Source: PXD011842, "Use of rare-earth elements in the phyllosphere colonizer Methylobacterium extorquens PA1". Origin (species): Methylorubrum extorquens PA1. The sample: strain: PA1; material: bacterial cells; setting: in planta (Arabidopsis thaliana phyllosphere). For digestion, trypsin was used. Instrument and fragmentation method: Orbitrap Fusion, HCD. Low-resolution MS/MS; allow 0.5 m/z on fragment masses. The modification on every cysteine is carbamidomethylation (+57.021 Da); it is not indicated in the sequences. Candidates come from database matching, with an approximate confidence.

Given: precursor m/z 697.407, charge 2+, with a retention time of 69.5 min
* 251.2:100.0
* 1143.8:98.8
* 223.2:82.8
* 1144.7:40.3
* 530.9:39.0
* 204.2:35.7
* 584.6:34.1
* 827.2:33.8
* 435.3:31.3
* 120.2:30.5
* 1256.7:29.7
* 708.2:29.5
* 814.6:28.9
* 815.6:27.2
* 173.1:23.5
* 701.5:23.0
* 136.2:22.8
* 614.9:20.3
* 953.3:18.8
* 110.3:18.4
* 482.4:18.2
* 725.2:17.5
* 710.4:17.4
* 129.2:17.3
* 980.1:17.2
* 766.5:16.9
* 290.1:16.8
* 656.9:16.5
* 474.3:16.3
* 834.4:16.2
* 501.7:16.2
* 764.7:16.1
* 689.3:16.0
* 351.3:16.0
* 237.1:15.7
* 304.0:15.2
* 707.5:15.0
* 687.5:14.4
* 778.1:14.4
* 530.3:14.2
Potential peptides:
1. HIALEEAVTLLGK (prob. 99%)
Modified residues: none; Theoretical neutral mass: 1392.7977 Da; Protein's organism: Methylorubrum extorquens; Precursor neutral mass: 1392.799 Da; Stretches of unproven order: A3-L4, A7-L11, G12-K13
Labelled peaks:
* 251.2:100.0 [b_2]
* 1143.8:98.8 [y_11]
* 223.2:82.8 [a_2]
* 1144.7:40.3 [y_11 isotope]
* 530.9:39.0 [unassigned]
* 204.2:35.7 [y_2]
* 584.6:34.1 [unassigned]
* 827.2:33.8 [unassigned]
* 435.3:31.3 [b_4]
* 120.2:30.5 [unassigned]
* 1256.7:29.7 [y_12]
* 708.2:29.5 [unassigned]
* 814.6:28.9 [unassigned]
* 815.6:27.2 [unassigned]
* 173.1:23.5 [unassigned]
* 701.5:23.0 [y_7]
* 136.2:22.8 [unassigned]
* 614.9:20.3 [unassigned]
* 953.3:18.8 [unassigned]
* 110.3:18.4 [unassigned]
* 482.4:18.2 [unassigned]
* 725.2:17.5 [unassigned]
* 710.4:17.4 [unassigned]
* 129.2:17.3 [y_1-H2O]
* 980.1:17.2 [unassigned]
* 766.5:16.9 [unassigned]
* 290.1:16.8 [unassigned]
* 656.9:16.5 [unassigned]
* 474.3:16.3 [unassigned]
* 834.4:16.2 [unassigned]
* 501.7:16.2 [unassigned]
* 764.7:16.1 [unassigned]
* 689.3:16.0 [unassigned]
* 351.3:16.0 [y_7 2+]
* 237.1:15.7 [unassigned]
* 304.0:15.2 [unassigned]
* 707.5:15.0 [unassigned]
* 687.5:14.4 [unassigned]
* 778.1:14.4 [unassigned]
* 530.3:14.2 [unassigned]